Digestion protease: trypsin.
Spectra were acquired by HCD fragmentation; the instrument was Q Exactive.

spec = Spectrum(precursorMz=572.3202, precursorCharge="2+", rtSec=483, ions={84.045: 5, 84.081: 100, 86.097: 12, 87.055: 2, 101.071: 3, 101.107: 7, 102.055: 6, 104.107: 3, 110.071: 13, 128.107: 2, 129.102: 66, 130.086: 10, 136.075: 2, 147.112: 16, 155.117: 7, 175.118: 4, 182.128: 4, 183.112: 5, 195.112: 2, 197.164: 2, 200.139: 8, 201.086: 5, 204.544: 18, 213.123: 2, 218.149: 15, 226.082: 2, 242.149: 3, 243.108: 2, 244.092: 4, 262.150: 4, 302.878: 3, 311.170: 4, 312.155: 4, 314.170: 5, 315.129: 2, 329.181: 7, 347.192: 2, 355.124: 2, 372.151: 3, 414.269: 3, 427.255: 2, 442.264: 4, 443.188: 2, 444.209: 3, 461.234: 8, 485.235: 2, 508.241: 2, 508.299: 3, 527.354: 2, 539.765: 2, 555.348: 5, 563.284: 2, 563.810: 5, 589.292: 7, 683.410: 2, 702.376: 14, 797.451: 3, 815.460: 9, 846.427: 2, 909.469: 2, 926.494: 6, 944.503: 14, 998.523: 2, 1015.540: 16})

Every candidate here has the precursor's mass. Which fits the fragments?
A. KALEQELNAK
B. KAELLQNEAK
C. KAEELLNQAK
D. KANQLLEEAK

B - KAELLQNEAK. b and y ions matched: 8 for A, 16 for B, 8 for C and 8 for D.

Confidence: almost certain
Labelled peaks: imm. K-NH3 = 84.081; y_1-H2O+ = 129.102; y_9+ = 1015.540; y_1+ = 147.112; y_2+ = 218.149; y_8+ = 944.503; y_6+ = 702.376; imm. L/I = 86.097; y_1-NH3+ = 130.086; y_7+ = 815.460; b_2+ = 200.139; y_4+ = 461.234; y_5+ = 589.292; b_3+ = 329.181; a_1+ = 101.107; b_8+ = 926.494; imm. E = 102.055; imm. E-H2O = 84.045; b_5+ = 555.348; precursor-NH3++ = 563.810; internal AEL = 314.170; b_2-NH3+ = 183.112; b_3-H2O+ = 311.170; b_4+ = 442.264; b_3-NH3+ = 312.155; b_2-H2O+ = 182.128; a_4+ = 414.269; internal QNE = 372.151; imm. Q = 101.071; b_7+ = 797.451; y_4-NH3+ = 444.209; b_6+ = 683.410; y_3+ = 347.192; internal NEA = 315.129; a_5+ = 527.354; imm. N = 87.055; internal LQNE = 485.235; internal AELL = 427.255; b_8-NH3+ = 909.469; internal QNEA = 443.188